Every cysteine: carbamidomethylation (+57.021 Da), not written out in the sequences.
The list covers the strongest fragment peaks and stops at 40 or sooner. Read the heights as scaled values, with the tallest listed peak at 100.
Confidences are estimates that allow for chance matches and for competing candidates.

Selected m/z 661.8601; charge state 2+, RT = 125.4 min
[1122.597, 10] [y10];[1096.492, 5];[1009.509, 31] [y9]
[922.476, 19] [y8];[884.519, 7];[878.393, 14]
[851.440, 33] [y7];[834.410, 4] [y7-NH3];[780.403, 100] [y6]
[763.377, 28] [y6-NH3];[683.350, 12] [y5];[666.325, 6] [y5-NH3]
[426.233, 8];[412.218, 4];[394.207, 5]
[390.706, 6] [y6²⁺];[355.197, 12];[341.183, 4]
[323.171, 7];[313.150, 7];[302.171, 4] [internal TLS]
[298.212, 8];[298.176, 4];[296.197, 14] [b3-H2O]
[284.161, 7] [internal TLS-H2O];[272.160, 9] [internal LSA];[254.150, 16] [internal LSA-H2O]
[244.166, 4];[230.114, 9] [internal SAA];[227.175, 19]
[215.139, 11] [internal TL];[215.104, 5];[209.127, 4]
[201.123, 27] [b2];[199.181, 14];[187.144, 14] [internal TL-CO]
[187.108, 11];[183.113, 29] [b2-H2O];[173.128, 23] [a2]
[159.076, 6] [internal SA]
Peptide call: VTLSAAPPSYFR[+14.0157]
Posterior probability: 0.85
Runners-up: none close
Mods: methylation on R12
Molecular formula: C62H95N15O17
Explained intensity: 75%
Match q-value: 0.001
Order not shown by the fragments: V1-T2, P8-R12

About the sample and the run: The analysed material came from Mus musculus. The peptides come from proteins digested with trypsin. MS2 spectra: HCD, acquired on Q Exactive.